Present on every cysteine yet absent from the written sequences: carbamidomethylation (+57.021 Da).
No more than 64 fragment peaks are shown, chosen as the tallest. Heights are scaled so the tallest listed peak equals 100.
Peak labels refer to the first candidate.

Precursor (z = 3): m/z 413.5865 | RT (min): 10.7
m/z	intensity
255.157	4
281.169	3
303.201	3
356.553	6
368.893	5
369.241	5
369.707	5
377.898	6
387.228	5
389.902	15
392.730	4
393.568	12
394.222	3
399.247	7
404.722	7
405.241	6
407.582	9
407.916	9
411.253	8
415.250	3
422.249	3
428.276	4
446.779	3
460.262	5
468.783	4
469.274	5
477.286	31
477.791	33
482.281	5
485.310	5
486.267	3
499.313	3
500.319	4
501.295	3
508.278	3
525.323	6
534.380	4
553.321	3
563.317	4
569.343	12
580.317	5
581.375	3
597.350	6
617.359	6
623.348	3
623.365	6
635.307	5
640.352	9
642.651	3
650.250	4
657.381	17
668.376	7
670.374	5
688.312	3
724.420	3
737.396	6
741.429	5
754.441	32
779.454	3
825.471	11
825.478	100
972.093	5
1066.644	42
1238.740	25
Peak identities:
- 389.902: y11(3+)
- 404.722: y8-17(2+)
- 407.582: precursor-18(3+)
- 407.916: precursor-18(3+) 13C
- 411.253: y3-17
- 428.276: y3
- 477.286: y9(2+)
- 477.791: y9(2+) 13C
- 482.281: y4-17
- 485.310: b5
- 499.313: y4
- 525.323: y10-17(2+)
- 553.321: y5-17
- 640.352: y6-17
- 657.381: y6
- 737.396: y7-17
- 754.441: y7
- 825.471: y8
- 1066.644: y10
- 1238.740: precursor
Best match: ATLKAPSAAPRR
Reliability: 0.99
Formula: C53H95N19O15
Error: +9.8 ppm
Species: Chlamydomonas reinhardtii
Precursor neutral mass: 1237.738 Da
Stretches of unproven order: S7-A8, P10-R12

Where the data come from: The sample derives from Chlamydomonas reinhardtii. Sample conditions: material: purified mitochondria; extract: immunoprecipitation eluate. Peptides were produced with trypsin as the protease. The spectra were recorded on Q Exactive.